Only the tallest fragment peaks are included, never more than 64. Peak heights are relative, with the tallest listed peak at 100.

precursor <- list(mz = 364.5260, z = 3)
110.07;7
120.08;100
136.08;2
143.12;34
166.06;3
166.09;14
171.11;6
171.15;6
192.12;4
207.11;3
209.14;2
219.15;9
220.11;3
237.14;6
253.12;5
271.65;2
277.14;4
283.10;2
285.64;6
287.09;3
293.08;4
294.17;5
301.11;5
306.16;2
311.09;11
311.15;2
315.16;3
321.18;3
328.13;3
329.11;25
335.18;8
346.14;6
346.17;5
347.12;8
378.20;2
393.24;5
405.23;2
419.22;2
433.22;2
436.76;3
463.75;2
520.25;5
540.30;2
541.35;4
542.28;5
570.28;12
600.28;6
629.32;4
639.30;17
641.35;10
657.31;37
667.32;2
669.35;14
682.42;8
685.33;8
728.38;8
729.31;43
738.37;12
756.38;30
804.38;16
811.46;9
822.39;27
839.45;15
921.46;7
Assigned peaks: 110.07 H immonium | 120.08 F immonium | 143.12 a2 | 166.09 y1 | 171.11 b2 | 253.12 y2 | 393.24 int(VHR) | 433.22 int(RFE) | 463.75 b8(2+) | 520.25 int(RFES) | 540.30 int(VHRF) | 570.28 int(HRFE) | 667.32 y5-18 | 685.33 y5 | 804.38 y6-18 | 811.46 a7 | 822.39 y6 | 839.45 b7 | 921.46 y7
Candidate: AVVHRFESF
Estimated probability: 99%
Calculated monoisotopic mass: 1090.5560 Da
Mass error: +0.2 ppm
Share of listed intensity explained: 44%
Backbone bonds with an ion: 5 of 8
Protein match: Torsin-1A-interacting protein 1 (TOR1AIP1, Q5JTV8)

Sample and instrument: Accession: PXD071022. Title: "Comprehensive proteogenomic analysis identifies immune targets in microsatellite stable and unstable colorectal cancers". The specimen is from Homo sapiens. The sample: material: primary tumor tissue (large intestine); clinical group: colorectal adenocarcinoma; extract: HLA class I peptides (W6/32 immunoprecipitation). Proteolytic digestion was not part of the sample preparation. Acquired on Orbitrap Ascend.